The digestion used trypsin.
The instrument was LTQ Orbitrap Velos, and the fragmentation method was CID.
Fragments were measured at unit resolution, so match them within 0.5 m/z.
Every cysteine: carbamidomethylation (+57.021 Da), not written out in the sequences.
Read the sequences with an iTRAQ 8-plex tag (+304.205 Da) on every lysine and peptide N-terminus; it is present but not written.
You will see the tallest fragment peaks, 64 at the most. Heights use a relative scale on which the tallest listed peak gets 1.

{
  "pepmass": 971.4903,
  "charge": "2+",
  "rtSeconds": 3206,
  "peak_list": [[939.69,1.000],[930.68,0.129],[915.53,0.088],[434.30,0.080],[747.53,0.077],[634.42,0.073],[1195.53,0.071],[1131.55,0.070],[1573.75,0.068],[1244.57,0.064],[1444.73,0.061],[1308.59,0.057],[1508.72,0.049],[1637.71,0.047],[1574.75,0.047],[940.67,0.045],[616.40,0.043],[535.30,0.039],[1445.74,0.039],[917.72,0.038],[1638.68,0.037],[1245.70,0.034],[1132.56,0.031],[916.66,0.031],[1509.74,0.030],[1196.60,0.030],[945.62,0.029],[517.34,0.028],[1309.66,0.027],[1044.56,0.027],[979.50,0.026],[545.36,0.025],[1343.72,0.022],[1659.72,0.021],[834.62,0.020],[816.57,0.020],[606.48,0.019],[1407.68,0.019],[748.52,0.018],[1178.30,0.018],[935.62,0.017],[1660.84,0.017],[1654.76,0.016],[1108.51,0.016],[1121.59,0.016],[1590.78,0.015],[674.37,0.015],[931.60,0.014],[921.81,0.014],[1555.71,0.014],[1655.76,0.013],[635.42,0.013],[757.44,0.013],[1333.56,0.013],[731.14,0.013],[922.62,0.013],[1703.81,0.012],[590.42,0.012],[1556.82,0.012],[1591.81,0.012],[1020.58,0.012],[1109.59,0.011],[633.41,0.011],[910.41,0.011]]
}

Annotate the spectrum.
545.36: y_4, 674.37: y_5 +E, 979.50: y_8 +GTM(+15.99), 1195.53: y_10 +SE, 1308.59: y_11 +L, 434.30: b_1 +E, 535.30: b_2 +T, 634.42: b_3 +V, 747.53: b_4 +L, 834.62: b_5 +S, 1020.58: b_7 +EG, 1121.59: b_8 +T, 1654.76: b_12, 517.34: b_2-H2O, 616.40: b_3-H2O, 816.57: b_5-H2O, 945.62: b_6-H2O, 1637.71: b_12-NH3, 635.42: b_3 isotope, 748.52: b_4 isotope, 1196.60: y_10 isotope, 1309.66: y_11 isotope, 1638.68: b_12-NH3 isotope, 1655.76: b_12 isotope

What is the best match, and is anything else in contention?
ETVLSEGTM(+15.99)EQELR (0.99)

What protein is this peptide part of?
Dedicator of cytokinesis 6 (Dock6, A0A8I6ANH8, Rattus norvegicus), residues 745 to 758.